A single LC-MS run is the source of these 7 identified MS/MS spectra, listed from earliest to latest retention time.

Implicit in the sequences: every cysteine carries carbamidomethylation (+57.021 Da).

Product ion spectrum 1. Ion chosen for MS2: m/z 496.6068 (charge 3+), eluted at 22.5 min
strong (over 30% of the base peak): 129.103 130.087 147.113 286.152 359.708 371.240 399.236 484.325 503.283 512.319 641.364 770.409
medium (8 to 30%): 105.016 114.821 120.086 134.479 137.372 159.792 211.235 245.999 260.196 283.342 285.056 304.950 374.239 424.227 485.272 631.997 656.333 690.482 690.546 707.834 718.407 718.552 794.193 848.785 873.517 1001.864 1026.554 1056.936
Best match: REIIEESKENLK (confidence 99%)
Identified fragments: y1 +K 147.113, y2 +L 260.196, y3 +N 374.239, y4 +E 503.283, y6 +SK 718.407, y6^2 359.708, y7^2 +E 424.227, b2 +RE 286.152, b3 +I 399.236, b4 +I 512.319, b5 +E 641.364, b6 +E 770.409, y1-H2O 129.103, y1-NH3 130.087, y4-H2O 485.272, a3 371.240, a4 484.325

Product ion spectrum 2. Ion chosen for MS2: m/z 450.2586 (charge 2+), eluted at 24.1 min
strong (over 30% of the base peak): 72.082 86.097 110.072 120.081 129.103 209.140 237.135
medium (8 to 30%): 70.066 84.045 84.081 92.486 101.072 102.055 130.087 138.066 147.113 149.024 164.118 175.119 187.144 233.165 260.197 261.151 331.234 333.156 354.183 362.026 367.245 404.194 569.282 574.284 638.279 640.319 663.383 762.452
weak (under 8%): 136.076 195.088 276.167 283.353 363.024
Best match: HVFGQALK (confidence 99%)
Identified fragments: y1 +K 147.113, y2 +L 260.197, y3 +A 331.234, y6 +FGQ 663.383, y7 +V 762.452, b2 +HV 237.135, b5 +FGQ 569.282, b6 +A 640.319, y1-H2O 129.103, y1-NH3 130.087, a2 209.140, int FGQ 333.156, int FGQA 404.194, immonium V 72.082, immonium Q-NH3 84.045, immonium K-NH3 84.081, immonium L/I 86.097, immonium Q 101.072, immonium H 110.072, immonium F 120.081

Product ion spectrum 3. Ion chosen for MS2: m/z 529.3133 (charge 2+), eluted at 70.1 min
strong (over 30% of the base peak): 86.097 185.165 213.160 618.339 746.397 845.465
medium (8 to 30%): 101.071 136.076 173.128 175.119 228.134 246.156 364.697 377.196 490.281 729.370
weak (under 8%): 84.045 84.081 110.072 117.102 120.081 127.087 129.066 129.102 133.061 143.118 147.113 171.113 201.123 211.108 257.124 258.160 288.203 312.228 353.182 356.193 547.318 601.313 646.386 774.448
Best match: VLVQQLMAR (confidence 99%)
Identified fragments: y1 +R 175.119, y2 +A 246.156, y3 +M 377.196, y4 +L 490.281, y5 +Q 618.339, y6 +Q 746.397, y7 +V 845.465, b2 +VL 213.160, b3 +V 312.228, y5-NH3 601.313, y6-NH3 729.370, a2 185.165, int VQ 228.134, int QQ 257.124, int VQQ 356.193, immonium Q-NH3 84.045, immonium L/I 86.097, immonium Q 101.071

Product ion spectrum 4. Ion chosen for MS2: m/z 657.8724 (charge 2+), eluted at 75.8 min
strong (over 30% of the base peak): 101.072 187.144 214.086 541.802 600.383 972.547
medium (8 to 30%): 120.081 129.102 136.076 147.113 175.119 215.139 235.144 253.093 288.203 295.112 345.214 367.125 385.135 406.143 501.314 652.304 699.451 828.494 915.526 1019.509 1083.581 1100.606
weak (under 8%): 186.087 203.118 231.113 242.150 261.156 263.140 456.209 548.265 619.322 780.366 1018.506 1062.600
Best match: TLQGSEVVNVLR (confidence 99%)
Identified fragments: y1 +R 175.119, y2 +L 288.203, y4 +NV 501.314, y5 +V 600.383, y6 +V 699.451, y7 +E 828.494, y8 +S 915.526, y9 +G 972.547, y10 +Q 1100.606, b2 +TL 215.139, y10-NH3 1083.581, y10-H2O^2 541.802, a2 187.144, int QG 186.087, int LQ 242.150, immonium Q 101.072

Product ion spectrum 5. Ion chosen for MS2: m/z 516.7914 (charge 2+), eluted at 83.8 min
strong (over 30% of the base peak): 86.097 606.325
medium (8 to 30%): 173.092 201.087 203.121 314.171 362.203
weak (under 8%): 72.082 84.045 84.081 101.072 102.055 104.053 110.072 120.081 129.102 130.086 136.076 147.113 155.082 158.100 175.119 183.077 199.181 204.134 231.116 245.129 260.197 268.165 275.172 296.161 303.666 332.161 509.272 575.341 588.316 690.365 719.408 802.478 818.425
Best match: EALLPFSAGK (confidence 99%)
Identified fragments: y1 +K 147.113, y2 +G 204.134, y3 +A 275.172, y4 +S 362.203, y5 +F 509.272, y6 +P 606.325, y6^2 303.666, y7 +L 719.408, b2 +EA 201.087, b3 +L 314.171, y1-H2O 129.102, y1-NH3 130.086, y6-H2O 588.316, b2-H2O 183.077, b3-H2O 296.161, a1 102.055, a2 173.092, int PF 245.129, int PFS 332.161, immonium E-H2O 84.045, immonium K-NH3 84.081, immonium L/I 86.097, immonium F 120.081

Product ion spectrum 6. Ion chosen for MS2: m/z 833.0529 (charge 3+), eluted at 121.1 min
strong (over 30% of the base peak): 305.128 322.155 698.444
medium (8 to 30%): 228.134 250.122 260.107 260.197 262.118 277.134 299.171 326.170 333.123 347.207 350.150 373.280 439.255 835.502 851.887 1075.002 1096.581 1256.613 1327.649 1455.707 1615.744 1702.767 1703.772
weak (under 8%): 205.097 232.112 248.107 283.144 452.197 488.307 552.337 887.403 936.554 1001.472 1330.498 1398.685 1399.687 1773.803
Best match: WYFGGLASCGAACCTHPLDLIK (confidence 99%)
Identified fragments: y2 +IK 260.197, y3 +L 373.280, y4 +D 488.307, y6 +PL 698.444, y7 +H 835.502, y8 +T 936.554, y9 +C 1096.581, y10 +C 1256.613, y11 +A 1327.649, y12 +A 1398.685, y13 +G 1455.707, y14 +C 1615.744, y15 +S 1702.767, y15^2 851.887, y16 +A 1773.803, y16^2 887.403, b2 +WY 350.150, a2 322.155, int FG 205.097, int GGL 228.134, int FGG 262.118, int GGLA 299.171, int PLD 326.170, int PLDL 439.255, int PLDLI 552.337, y12 13C 1399.687, y15 13C 1703.772

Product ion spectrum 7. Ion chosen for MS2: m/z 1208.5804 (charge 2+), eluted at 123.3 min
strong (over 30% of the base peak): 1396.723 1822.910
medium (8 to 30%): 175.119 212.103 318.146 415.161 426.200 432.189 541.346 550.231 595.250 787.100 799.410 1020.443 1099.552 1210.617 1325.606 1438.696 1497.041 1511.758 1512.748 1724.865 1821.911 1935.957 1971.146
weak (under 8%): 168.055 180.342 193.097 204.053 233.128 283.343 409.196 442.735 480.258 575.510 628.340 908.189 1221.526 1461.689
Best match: YPGYNPNVDPSISNVFATAAYR (confidence 90%)
Identified fragments: y1 +R 175.119, y4 +AAY 480.258, y7 +FAT 799.410, y10 +SNV 1099.552, y13 +PSI 1396.723, y14 +D 1511.758, y16 +NV 1724.865, y17 +P 1821.911, y18 +N 1935.957, b3 +YPG 318.146, b5 +YN 595.250, b9 1020.443, a2 233.128, int NP 212.103, int PNVD 426.200, int PGYN 432.189, y17 13C 1822.910

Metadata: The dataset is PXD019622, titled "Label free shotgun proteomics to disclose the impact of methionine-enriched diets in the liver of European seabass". Sample origin: Dicentrarchus labrax. Proteins were digested with trypsin. Data acquired on Q Exactive.